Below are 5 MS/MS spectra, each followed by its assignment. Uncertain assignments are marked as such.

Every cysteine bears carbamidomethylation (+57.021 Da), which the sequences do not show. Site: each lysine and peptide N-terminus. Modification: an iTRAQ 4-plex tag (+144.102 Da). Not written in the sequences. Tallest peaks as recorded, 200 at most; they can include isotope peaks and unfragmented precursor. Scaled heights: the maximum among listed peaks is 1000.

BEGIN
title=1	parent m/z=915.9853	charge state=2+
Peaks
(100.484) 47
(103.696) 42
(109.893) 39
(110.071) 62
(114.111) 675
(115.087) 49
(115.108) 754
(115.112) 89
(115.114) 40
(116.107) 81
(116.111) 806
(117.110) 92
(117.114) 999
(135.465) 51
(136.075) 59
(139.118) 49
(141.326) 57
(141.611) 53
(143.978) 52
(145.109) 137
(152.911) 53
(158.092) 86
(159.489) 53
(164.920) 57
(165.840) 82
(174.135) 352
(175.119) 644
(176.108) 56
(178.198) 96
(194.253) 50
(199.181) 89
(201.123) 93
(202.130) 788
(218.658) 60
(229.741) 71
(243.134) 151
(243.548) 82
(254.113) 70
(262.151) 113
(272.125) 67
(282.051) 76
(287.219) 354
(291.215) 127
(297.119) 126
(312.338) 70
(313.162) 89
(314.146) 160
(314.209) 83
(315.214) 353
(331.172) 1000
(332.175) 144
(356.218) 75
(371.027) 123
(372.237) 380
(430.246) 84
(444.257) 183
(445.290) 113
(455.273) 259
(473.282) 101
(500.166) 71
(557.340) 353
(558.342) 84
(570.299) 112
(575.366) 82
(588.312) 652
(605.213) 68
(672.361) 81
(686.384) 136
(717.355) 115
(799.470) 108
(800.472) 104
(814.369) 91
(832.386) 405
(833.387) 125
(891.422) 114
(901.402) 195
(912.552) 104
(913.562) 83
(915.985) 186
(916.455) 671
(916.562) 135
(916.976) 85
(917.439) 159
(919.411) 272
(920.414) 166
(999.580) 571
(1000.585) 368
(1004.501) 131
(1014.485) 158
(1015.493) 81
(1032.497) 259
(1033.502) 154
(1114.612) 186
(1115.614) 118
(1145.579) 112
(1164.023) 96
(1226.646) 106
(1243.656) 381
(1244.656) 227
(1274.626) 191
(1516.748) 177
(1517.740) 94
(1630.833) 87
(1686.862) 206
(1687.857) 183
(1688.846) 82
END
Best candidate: GLGTDEDSILN(-nh3)LLTSR
Estimated probability: 70%
Neutral mass: 1829.956 Da
Assignments: reporter = 114.111; reporter = 115.108; reporter = 115.112; reporter = 115.114; reporter = 116.107; reporter = 116.111; reporter = 117.110; reporter = 117.114; cleaved tag = 145.109; y1-NH3 = 158.092; a1 = 174.135; y1 = 175.119; int SI = 201.123; b1 = 202.130; y2 = 262.151; a2 = 287.219; int SIL = 314.209; b2 = 315.214; b3 = 372.237; a4 = 445.290; b4-H2O = 455.273; b4 = 473.282; b5-H2O = 570.299; b5 = 588.312; y6 = 686.384; b6 = 717.355; y7 = 799.470; y7 isotope = 800.472; b7-H2O = 814.369; b7 = 832.386; b7 isotope = 833.387; a8 = 891.422; b8-H2O = 901.402; y8 = 912.552; y8 isotope = 913.562; precursor(2+) = 915.985; b8 = 919.411; b8 isotope = 920.414; y9 = 999.580; y9 isotope = 1000.585; a9 = 1004.501; b9-H2O = 1014.485; b9-H2O isotope = 1015.493; b9 = 1032.497; b9 isotope = 1033.502; y10 = 1114.612; y10 isotope = 1115.614; b10 = 1145.579; y11 = 1243.656; y11 isotope = 1244.656; y14 = 1516.748; y14 isotope = 1517.740

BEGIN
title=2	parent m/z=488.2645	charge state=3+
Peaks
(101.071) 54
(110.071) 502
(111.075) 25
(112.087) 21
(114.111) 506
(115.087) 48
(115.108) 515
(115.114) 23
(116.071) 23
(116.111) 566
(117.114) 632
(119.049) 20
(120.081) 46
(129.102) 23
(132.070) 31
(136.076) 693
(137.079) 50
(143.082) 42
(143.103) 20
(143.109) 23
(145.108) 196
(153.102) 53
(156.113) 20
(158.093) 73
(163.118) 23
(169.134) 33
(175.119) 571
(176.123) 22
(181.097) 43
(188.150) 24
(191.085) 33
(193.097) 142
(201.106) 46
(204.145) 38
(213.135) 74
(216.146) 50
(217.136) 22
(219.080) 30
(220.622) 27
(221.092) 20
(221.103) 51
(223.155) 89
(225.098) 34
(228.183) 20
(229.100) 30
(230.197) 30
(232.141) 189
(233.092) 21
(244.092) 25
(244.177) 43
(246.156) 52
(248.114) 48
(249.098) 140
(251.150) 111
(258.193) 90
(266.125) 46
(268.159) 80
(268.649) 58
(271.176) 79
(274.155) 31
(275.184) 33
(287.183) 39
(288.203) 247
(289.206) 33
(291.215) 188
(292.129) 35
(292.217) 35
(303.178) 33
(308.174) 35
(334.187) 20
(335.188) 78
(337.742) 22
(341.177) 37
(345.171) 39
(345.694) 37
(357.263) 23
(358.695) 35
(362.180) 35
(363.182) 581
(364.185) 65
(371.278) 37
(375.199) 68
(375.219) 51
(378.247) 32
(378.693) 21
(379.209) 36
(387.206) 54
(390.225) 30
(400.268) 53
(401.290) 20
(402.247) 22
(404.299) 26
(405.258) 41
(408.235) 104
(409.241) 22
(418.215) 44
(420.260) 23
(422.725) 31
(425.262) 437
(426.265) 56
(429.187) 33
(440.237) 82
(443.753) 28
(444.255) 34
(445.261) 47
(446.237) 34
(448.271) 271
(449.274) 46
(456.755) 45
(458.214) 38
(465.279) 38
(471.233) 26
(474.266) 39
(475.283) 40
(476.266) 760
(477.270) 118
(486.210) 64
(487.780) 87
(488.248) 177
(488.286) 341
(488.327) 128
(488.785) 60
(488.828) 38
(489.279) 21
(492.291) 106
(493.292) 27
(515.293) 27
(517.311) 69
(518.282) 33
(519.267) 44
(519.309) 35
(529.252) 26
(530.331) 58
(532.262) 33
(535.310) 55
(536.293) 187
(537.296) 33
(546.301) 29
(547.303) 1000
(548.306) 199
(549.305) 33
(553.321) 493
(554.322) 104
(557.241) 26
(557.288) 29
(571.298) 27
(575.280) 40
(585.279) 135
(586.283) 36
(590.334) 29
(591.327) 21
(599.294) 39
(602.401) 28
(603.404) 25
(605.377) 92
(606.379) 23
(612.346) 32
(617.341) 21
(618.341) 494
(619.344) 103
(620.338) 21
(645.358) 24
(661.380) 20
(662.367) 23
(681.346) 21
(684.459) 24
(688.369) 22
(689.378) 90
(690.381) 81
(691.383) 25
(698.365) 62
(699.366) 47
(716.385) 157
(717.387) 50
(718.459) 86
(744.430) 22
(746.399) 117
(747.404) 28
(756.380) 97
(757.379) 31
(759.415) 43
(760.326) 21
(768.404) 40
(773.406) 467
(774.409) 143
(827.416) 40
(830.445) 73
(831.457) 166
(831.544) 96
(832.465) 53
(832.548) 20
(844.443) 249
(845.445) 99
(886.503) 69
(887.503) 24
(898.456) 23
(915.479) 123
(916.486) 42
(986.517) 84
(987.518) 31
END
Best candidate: SMIAAAGYQHIR picked at isotope +1
Estimated probability: 99%
Neutral mass: 1461.772 Da (M+1 peak)
Assignments: immonium Q = 101.071; immonium H = 110.071; immonium H isotope = 111.075; immonium R-NH3 = 112.087; reporter = 114.111; int AA-CO = 115.087; reporter = 115.108; reporter = 115.114; reporter = 116.111; reporter = 117.114; immonium Y = 136.076; immonium Y isotope = 137.079; int AA = 143.082; cleaved tag = 145.108; y1-NH3 = 158.093; y1 = 175.119; y1 isotope = 176.123; int GY-CO = 193.097; a1 = 204.145; y3(2+) = 213.135; int GY = 221.092; int HI-CO = 223.155; b1 = 232.141; int HI = 251.150; int QH = 266.125; y4-NH3(2+) = 268.649; y2-NH3 = 271.176; y2 = 288.203; y2 isotope = 289.206; int YQ = 292.129; a2 = 335.188; b2-H2O = 345.171; y5(2+) = 358.695; b2 = 363.182; b2 isotope = 364.185; y6-NH3(2+) = 378.693; int QHI = 379.209; y6(2+) = 387.206; y3-NH3 = 408.235; y3-NH3 isotope = 409.241; y7(2+) = 422.725; y3 = 425.262; y3 isotope = 426.265; int YQH = 429.187; a3 = 448.271; a3 isotope = 449.274; b3 = 476.266; b3 isotope = 477.270; int GYQH = 486.210; a4 = 519.309; y4-H2O = 535.310; y4-NH3 = 536.293; y4-NH3 isotope = 537.296; b4 = 547.303; b4 isotope = 548.306; b4 2nd isotope = 549.305; y4 = 553.321; y4 isotope = 554.322; b5 = 618.341; b5 isotope = 619.344; a6 = 661.380; b6 = 689.378; b6 isotope = 690.381; b6 2nd isotope = 691.383; y5 = 716.385; y5 isotope = 717.387; b7 = 746.399; b7 isotope = 747.404; y6-NH3 = 756.380; y6-NH3 isotope = 757.379; y6 = 773.406; y6 isotope = 774.409; y7-NH3 = 827.416; y7 = 844.443; y7 isotope = 845.445; y8-NH3 = 898.456; y8 = 915.479; y8 isotope = 916.486; y9 = 986.517; y9 isotope = 987.518

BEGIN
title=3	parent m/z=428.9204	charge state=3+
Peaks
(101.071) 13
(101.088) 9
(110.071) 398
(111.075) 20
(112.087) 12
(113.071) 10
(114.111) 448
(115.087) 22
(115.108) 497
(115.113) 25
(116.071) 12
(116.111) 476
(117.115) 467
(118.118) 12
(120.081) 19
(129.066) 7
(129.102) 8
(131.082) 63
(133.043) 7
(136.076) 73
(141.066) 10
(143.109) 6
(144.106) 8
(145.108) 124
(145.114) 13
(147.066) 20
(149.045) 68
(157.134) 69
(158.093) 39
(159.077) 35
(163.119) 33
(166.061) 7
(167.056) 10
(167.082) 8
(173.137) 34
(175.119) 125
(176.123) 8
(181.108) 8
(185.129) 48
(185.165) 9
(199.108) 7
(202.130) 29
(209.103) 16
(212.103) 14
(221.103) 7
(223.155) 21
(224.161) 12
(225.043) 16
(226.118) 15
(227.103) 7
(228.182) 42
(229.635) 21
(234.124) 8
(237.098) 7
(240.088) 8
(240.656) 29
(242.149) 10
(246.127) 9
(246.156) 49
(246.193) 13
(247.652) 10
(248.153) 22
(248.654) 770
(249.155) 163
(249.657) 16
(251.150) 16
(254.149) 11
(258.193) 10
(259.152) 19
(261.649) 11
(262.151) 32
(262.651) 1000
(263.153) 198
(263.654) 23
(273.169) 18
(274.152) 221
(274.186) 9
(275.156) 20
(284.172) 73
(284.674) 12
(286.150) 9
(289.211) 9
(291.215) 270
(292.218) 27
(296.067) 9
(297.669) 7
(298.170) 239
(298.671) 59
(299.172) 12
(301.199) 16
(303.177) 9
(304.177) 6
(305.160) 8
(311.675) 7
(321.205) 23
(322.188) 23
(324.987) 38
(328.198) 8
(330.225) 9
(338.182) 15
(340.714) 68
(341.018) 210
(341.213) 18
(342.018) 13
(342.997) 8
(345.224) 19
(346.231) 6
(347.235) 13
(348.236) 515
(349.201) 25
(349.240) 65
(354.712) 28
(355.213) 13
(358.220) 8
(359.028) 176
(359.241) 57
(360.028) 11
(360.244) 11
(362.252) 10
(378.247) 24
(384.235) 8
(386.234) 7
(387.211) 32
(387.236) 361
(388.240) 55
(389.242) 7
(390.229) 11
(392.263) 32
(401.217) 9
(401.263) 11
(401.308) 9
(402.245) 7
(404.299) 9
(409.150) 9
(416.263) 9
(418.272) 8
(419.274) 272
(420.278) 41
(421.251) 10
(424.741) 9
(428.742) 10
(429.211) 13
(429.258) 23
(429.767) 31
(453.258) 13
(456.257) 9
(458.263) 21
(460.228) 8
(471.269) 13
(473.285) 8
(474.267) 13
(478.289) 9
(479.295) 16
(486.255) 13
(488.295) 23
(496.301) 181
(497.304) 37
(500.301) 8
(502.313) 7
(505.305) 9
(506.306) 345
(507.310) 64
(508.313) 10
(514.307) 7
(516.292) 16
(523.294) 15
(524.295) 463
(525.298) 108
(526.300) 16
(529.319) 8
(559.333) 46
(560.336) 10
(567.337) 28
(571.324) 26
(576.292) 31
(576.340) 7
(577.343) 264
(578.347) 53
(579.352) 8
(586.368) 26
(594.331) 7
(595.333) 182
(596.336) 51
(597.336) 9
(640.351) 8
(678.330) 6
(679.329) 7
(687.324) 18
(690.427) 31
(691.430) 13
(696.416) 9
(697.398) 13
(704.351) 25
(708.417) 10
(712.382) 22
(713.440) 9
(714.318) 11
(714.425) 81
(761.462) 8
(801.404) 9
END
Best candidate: EIHALASAGK
Estimated probability: 99%
Precursor mass error: -3.7 ppm | Neutral mass: 1283.739 Da
Assignments: int AG-CO = 101.071; immonium H = 110.071; immonium H isotope = 111.075; reporter = 114.111; reporter = 115.108; reporter = 115.113; reporter = 116.111; reporter = 117.115; reporter isotope = 118.118; int AG = 129.066; int AS-CO = 131.082; int AS-H2O = 141.066; cleaved tag = 145.108; int AL-CO = 157.134; int AS = 159.077; int HA-CO = 181.108; int AL = 185.129; int HA = 209.103; int IH-CO = 223.155; a1 = 246.156; int IH = 251.150; b3(2+) = 262.651; b3(2+) isotope = 263.153; b3(2+) 2nd isotope = 263.654; b1 = 274.152; y1-NH3 = 274.186; b1 isotope = 275.156; y1 = 291.215; y1 isotope = 292.218; b4(2+) = 298.170; b4(2+) isotope = 298.671; b4(2+) 2nd isotope = 299.172; int IHA = 322.188; y2-H2O = 330.225; y2 = 348.236; y2 isotope = 349.240; b5(2+) = 354.712; b5(2+) isotope = 355.213; a2 = 359.241; a2 isotope = 360.244; b2 = 387.236; b2 isotope = 388.240; b2 2nd isotope = 389.242; b6(2+) = 390.229; y3-H2O = 401.263; y3-NH3 = 402.245; y3 = 419.274; y3 isotope = 420.278; b7-H2O(2+) = 424.741; y4-H2O = 488.295; a3 = 496.301; a3 isotope = 497.304; y4 = 506.306; y4 isotope = 507.310; y4 2nd isotope = 508.313; b3 = 524.295; b3 isotope = 525.298; b3 2nd isotope = 526.300; y5-H2O = 559.333; y5-H2O isotope = 560.336; a4 = 567.337; y5 = 577.343; y5 isotope = 578.347; y5 2nd isotope = 579.352; b4 = 595.333; b4 isotope = 596.336; b4 2nd isotope = 597.336; y6 = 690.427; y6 isotope = 691.430; b5 = 708.417; y7 = 761.462

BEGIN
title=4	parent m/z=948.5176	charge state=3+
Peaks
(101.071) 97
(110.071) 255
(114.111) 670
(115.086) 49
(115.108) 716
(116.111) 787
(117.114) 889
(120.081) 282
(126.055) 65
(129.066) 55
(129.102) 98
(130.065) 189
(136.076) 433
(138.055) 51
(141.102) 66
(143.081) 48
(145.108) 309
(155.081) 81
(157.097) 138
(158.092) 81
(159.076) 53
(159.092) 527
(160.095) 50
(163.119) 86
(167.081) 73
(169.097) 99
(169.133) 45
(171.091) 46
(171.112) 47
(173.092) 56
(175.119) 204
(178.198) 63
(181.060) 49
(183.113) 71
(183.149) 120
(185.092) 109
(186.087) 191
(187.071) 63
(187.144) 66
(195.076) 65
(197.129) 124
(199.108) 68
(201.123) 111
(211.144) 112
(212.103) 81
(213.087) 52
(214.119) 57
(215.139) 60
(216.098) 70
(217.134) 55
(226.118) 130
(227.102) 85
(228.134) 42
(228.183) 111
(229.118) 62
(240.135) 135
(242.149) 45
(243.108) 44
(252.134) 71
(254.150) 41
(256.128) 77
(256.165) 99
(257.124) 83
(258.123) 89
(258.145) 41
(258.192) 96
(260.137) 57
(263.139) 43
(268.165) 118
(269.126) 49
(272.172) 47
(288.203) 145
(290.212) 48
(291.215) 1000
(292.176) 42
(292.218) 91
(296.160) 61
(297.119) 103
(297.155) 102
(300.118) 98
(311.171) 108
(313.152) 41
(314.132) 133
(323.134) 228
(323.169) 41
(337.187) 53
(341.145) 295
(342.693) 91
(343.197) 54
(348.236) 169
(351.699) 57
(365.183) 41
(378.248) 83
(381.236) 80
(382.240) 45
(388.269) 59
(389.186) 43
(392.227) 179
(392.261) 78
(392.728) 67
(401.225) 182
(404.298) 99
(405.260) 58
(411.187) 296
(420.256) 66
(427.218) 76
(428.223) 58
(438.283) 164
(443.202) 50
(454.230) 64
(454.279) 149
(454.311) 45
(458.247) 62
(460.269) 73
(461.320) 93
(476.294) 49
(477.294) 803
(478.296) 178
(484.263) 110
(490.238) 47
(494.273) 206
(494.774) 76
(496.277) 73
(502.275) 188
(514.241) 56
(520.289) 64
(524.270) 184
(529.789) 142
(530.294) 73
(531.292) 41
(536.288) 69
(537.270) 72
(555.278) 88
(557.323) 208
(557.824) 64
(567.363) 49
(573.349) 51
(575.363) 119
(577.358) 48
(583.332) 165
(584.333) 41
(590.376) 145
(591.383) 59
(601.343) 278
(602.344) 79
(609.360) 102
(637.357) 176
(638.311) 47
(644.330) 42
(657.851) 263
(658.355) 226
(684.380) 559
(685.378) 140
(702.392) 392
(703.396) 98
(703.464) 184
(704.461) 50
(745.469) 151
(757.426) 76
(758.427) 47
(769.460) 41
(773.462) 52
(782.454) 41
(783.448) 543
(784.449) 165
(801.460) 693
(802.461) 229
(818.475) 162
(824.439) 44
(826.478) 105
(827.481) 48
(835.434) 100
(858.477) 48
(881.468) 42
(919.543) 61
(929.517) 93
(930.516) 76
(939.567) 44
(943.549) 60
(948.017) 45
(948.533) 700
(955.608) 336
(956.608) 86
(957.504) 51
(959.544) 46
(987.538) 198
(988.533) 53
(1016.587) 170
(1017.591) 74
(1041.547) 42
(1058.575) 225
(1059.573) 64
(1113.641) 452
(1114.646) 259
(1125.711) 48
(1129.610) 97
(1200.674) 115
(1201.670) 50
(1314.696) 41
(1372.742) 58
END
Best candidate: AGQTVTVWAANAGVTASPPTDLIWK picked at isotope +1
Estimated probability: 99%
Neutral mass: 2842.531 Da (M+1 peak)
Assignments: immonium Q = 101.071; reporter = 114.111; int AA-CO = 115.086; reporter = 115.108; reporter = 116.111; reporter = 117.114; int AG = 129.066; int GV-CO = 129.102; int AA = 143.081; cleaved tag = 145.108; int TA-H2O = 155.081; int GV = 157.097; int GQ-CO = 158.092; int AS = 159.076; immonium W = 159.092; immonium W isotope = 160.095; int SP-H2O = 167.081; int PT-CO = 171.112; int TA = 173.092; int TV-H2O = 183.113; int SP = 185.092; int GQ = 186.087; int PT = 199.108; int TV = 201.123; int AGV = 228.134; int DL = 229.118; int GVT-H2O = 240.135; int NAG = 243.108; int ASP = 256.128; int AAN = 257.124; int WA = 258.123; int GVT = 258.145; y1 = 291.215; y1 isotope = 292.218; int PPT = 296.160; int PTD = 314.132; b3 = 401.225; int PPTD = 411.187; int PTDL = 427.218; int WAAN = 443.202; y6(2+) = 460.269; y2 = 477.294; y2 isotope = 478.296; b4-H2O = 484.263; b4 = 502.275; int PPTDL = 524.270; y8(2+) = 557.323; y8(2+) isotope = 557.824; y3-NH3 = 573.349; b5-H2O = 583.332; b5-H2O isotope = 584.333; y3 = 590.376; y3 isotope = 591.383; b5 = 601.343; b5 isotope = 602.344; int PPTDLI = 637.357; b6-H2O = 684.380; b6-H2O isotope = 685.378; b6 = 702.392; b6 isotope = 703.396; y4 = 703.464; y4 isotope = 704.461; a7 = 773.462; b7-H2O = 783.448; b7-H2O isotope = 784.449; b7 = 801.460; b7 isotope = 802.461; y6 = 919.543; a8 = 959.544; b8 = 987.538; b8 isotope = 988.533; y7 = 1016.587; y7 isotope = 1017.591; b9-NH3 = 1041.547; b9 = 1058.575; b9 isotope = 1059.573; y8 = 1113.641; y8 isotope = 1114.646; b10 = 1129.610; y9 = 1200.674; y9 isotope = 1201.670; b12 = 1314.696; y11 = 1372.742

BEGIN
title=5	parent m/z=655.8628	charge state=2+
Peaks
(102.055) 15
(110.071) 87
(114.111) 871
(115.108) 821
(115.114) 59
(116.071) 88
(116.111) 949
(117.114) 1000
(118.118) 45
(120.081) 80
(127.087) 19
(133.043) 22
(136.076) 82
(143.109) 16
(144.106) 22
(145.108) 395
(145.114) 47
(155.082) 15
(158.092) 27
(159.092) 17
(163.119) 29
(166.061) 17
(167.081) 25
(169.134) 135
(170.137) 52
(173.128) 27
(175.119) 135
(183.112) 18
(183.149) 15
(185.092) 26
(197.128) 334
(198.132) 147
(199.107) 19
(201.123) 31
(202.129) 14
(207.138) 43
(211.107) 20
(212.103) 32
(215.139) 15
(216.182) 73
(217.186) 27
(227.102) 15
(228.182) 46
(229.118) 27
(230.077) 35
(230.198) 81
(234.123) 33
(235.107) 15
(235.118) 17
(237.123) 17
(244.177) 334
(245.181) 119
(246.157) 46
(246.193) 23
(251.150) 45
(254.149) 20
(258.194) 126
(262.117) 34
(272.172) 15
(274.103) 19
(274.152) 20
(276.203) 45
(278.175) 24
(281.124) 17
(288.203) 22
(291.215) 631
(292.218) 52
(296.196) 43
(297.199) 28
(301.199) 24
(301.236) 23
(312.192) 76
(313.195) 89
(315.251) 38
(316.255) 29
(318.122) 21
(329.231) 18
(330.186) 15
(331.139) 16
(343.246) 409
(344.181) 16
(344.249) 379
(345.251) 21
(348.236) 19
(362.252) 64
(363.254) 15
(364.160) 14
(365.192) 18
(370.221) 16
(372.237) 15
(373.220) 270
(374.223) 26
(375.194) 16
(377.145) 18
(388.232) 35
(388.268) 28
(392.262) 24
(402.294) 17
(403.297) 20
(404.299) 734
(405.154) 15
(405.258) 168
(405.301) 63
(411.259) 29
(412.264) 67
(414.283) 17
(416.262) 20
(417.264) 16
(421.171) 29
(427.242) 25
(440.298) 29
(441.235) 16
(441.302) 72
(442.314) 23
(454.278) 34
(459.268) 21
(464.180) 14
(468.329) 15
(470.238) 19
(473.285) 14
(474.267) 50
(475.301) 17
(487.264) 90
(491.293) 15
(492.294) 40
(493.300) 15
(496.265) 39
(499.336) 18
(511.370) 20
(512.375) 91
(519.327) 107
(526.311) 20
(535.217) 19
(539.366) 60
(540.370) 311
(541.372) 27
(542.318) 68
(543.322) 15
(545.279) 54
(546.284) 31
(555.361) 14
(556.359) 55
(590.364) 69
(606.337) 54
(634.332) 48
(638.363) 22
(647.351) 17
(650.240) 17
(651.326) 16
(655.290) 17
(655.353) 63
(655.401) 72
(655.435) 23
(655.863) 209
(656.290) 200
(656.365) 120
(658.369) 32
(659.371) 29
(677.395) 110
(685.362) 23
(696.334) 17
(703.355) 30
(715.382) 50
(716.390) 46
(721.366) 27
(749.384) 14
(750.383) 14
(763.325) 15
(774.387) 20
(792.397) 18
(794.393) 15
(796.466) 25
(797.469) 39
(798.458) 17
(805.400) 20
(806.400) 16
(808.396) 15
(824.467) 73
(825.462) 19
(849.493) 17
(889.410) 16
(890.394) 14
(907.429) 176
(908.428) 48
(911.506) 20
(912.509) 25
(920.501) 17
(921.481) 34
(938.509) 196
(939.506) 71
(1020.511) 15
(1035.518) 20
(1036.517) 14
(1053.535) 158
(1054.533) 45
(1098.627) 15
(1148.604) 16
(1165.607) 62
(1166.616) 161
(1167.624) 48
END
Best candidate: IN(deam)NFSADIK
Estimated probability: 99%
Precursor mass error: -0.8 ppm | Neutral mass: 1309.711 Da
Assignments: reporter = 114.111; reporter = 115.108; reporter = 115.114; reporter = 116.111; reporter = 117.114; reporter isotope = 118.118; immonium F = 120.081; cleaved tag = 145.108; a1 = 230.198; b1 = 258.194; int SAD = 274.103; y1 = 291.215; y1 isotope = 292.218; b2 = 373.220; b2 isotope = 374.223; int N(deam)NF = 377.145; y2 = 404.299; y2 isotope = 405.301; int FSAD = 421.171; a3 = 459.268; int N(deam)NFS = 464.180; b3-NH3 = 470.238; b3 = 487.264; y3 = 519.327; y4 = 590.364; a4 = 606.337; b4 = 634.332; precursor-NH3(2+) = 647.351; precursor(2+) = 655.863; precursor(2+) isotope = 656.365; y5 = 677.395; b5-H2O = 703.355; b5 = 721.366; b6-H2O = 774.387; b6 = 792.397; y6 = 824.467; b7 = 907.429; b7 isotope = 908.428; y7-H2O = 920.501; y7-NH3 = 921.481; y7 = 938.509; y7 isotope = 939.506; b8 = 1020.511; y8-H2O = 1035.518; y8-H2O isotope = 1036.517; y8 = 1053.535; y8 isotope = 1054.533

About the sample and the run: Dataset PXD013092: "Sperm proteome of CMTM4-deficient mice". Source species: Mus musculus. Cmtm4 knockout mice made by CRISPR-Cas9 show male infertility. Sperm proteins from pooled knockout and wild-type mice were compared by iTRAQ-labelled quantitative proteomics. Cleaved with trypsin. Instrument = Q Exactive.